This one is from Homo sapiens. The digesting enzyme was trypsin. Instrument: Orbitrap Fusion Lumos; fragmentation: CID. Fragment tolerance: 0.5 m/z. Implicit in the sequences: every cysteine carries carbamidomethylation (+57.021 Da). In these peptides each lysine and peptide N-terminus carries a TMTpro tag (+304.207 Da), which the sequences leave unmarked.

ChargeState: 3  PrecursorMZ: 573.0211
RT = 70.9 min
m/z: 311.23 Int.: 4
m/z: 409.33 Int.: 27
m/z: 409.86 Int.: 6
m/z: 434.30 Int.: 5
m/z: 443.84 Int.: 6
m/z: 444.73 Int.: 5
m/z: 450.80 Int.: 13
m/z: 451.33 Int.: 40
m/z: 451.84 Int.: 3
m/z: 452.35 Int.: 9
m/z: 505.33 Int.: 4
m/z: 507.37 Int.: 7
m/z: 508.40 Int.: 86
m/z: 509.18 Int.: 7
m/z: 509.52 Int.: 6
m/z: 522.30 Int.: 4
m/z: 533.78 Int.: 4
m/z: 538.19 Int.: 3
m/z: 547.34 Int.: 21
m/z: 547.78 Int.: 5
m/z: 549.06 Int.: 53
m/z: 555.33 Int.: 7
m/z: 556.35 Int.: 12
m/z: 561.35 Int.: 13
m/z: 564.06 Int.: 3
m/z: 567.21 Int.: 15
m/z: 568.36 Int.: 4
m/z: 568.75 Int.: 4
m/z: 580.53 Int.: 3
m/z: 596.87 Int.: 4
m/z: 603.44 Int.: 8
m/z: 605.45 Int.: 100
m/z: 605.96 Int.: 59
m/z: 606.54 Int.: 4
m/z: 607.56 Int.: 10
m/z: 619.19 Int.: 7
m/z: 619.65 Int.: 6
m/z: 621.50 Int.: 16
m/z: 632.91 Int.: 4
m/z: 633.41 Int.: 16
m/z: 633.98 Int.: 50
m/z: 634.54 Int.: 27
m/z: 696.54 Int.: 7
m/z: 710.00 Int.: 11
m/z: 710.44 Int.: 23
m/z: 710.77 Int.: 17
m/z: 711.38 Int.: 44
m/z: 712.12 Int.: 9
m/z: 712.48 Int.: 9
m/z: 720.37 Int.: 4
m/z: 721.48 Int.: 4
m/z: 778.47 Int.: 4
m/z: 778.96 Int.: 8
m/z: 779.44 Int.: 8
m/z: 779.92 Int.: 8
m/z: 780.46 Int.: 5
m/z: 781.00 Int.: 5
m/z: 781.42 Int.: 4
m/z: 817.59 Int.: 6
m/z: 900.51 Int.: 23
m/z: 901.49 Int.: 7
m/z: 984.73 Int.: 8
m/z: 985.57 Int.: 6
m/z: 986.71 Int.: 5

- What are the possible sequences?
  #1 GQLPEAPVIGK: 0.99

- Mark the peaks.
  409.33: y5^2
450.80: b6^2
451.33: y1
508.40: y2
549.06: b8^2
567.21: p-18^3
605.45: b9^2
621.50: y3
633.98: b10^2
817.59: y5
900.51: b6
901.49: b6 13C

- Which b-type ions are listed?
  b6, b8, b9 and b10.